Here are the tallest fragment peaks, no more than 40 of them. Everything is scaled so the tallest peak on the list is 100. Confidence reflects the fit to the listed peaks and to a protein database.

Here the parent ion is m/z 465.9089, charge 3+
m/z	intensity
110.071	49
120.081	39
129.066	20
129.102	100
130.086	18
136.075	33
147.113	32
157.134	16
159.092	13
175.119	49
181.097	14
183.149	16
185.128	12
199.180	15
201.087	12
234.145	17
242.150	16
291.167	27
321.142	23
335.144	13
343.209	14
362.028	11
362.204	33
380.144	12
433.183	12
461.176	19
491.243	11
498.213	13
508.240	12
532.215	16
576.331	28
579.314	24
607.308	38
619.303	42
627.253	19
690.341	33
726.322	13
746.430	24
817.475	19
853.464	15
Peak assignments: 147.11 (y1 +K), 234.15 (y2 +S), 291.17 (y3 +G), 362.20 (y4 +A), 491.24 (y5 +E), 619.30 (y7 +GA), 690.34 (y8 +A), 508.24 (b4), 607.31 (b5 +V), 129.10 (y1-H2O), 130.09 (y1-NH3), 579.31 (a5), 380.14 (internal TDY), 136.08 (Y immonium)
Candidate: KTDYVVAGAEAGSK [99%]
Modifications: none; Chemical formula: C60H98N16O22; Calculated mass: 1394.7042 Da; Backbone bonds with an ion: 9 of 13; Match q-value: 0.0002; Neutral mass: 1394.705 Da; Order not fixed by the main ion series: K1-Y4, G8-A9

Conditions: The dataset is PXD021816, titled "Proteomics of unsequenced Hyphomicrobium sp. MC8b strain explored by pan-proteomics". The material is from Hyphomicrobium sp. MC8b. The sample: strain: MC8b; material: cells; medium: mineral minimal medium; time: exponential phase; genome: PRJEB40967. Digestion: trypsin. Instrument | Q Exactive HF.